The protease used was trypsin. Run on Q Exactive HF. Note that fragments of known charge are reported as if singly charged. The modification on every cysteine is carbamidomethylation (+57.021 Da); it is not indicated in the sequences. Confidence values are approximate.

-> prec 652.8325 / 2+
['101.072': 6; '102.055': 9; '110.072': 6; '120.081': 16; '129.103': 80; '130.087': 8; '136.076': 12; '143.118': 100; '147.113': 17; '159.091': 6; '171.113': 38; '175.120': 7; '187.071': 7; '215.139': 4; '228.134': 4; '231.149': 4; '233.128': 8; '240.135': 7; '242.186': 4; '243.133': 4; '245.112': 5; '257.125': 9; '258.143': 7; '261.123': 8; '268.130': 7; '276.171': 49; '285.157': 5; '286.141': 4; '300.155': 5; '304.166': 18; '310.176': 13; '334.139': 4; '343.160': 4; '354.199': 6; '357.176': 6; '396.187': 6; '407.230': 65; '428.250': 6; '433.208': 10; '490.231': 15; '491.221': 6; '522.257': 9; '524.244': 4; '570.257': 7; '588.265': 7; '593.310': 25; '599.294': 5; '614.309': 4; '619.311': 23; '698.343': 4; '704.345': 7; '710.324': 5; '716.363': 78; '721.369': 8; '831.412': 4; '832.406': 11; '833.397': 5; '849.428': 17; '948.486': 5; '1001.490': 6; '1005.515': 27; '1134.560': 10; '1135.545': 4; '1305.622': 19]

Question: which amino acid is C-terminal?
Lysine, K.

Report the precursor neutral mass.
1303.650 Da, i.e. (m/z − 1.00728) × 2.

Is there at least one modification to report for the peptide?
No modification to report.

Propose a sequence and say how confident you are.
  GIEGVQQWPYK: very strong, 99%

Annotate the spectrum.
147.113 y1+ | 310.176 y2+ | 407.230 y3+ | 593.310 y4+ | 721.369 y5+ | 849.428 y6+ | 948.486 y7+ | 1005.515 y8+ | 1134.560 y9+ | 171.113 b2+ | 300.155 b3+ | 357.176 b4+ | 129.103 y1-H2O+ | 130.087 y1-NH3+ | 704.345 y5-NH3+ | 832.406 y6-NH3+ | 143.118 a2+ | 187.071 internal EG | 215.139 internal IE-CO | 228.134 internal VQ | 233.128 internal PY-CO | 243.133 internal IE | 257.125 internal QQ | 261.123 internal PY | 268.130 internal EGV-H2O | 285.157 internal GVQ | 286.141 internal EGV | 101.072 imm Q | 102.055 imm E | 136.076 imm Y | 159.091 imm W

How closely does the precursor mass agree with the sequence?
Calc. m/z 652.8353, error -4.3 ppm.

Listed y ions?
y1, y2, y3, y4, y5, y6, y7, y8 and y9.

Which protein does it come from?
T-complex protein 1 subunit gamma (BJF96_g6228, A0A2J8FCX8), residues 428 to 438.

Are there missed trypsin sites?
No, none.